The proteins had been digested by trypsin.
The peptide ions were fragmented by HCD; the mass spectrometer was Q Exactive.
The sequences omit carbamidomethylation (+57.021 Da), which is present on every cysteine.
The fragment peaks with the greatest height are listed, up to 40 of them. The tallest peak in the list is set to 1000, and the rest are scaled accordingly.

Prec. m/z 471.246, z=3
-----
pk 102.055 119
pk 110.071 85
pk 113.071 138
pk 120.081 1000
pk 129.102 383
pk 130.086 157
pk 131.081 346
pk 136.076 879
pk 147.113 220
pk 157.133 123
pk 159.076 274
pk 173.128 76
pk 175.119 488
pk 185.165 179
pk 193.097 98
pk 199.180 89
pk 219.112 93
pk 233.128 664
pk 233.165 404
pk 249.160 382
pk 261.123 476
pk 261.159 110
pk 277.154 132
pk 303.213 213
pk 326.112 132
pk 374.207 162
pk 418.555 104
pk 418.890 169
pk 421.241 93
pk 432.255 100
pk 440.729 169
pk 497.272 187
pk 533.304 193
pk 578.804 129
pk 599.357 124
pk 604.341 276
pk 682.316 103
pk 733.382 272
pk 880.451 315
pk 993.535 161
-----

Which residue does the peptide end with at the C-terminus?
Arginine (R).

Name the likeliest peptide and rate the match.
ASPYLFEATEKR
Probability: 0.99

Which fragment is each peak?
y1 175.119, y2 303.213, y3 432.255, y4 533.304, y5 604.341, y6 733.382, y7 880.451, y7++ 440.729, y8 993.535, y8++ 497.272, y9++ 578.804, y10+++ 418.555, b2 159.076, a2 131.081, int PY-CO 233.128, int LF-CO 233.165, int YL-CO 249.160, int PY 261.123, int LF 261.159, int YL 277.154, int PYL 374.207, immonium E 102.055, immonium F 120.081, immonium Y 136.076